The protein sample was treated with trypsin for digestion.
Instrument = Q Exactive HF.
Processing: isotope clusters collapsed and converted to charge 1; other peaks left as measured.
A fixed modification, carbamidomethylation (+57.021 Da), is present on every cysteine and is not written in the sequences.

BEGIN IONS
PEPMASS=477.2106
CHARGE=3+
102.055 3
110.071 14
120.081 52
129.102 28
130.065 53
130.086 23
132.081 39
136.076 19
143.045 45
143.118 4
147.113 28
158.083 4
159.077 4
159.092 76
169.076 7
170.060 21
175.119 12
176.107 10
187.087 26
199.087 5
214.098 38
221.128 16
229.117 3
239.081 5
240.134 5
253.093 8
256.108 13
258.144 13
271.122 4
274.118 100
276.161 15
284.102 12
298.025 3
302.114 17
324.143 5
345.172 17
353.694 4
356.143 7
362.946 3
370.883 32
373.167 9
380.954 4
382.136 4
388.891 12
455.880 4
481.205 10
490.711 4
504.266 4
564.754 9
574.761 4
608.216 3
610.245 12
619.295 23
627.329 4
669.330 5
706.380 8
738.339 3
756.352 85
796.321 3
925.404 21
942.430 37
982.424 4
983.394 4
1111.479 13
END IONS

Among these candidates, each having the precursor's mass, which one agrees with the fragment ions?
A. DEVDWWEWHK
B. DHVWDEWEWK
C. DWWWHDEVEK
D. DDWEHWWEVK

C fits best. Number of matched b and y ions: 1 for A, 2 for B, 7 for C and 1 for D.

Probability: 99%
Marked peaks: 274.12 is a2, 756.35 is y6, 159.09 is imm W, 942.43 is y7, 129.10 is y1-18, 147.11 is y1, 130.09 is y1-17, 619.30 is y5, 925.40 is y7-17, 302.11 is b2, 345.17 is int WW-28, 110.07 is imm H, 1111.48 is y8-17, 258.14 is y2-18, 284.10 is b2-18, 481.21 is int HDEV, 373.17 is int WW, 564.75 is y8(2+), 253.09 is int HD, 324.14 is int WH, 382.14 is int HDE, 504.27 is y4, 229.12 is int EV, 102.06 is imm E, 738.34 is y6-18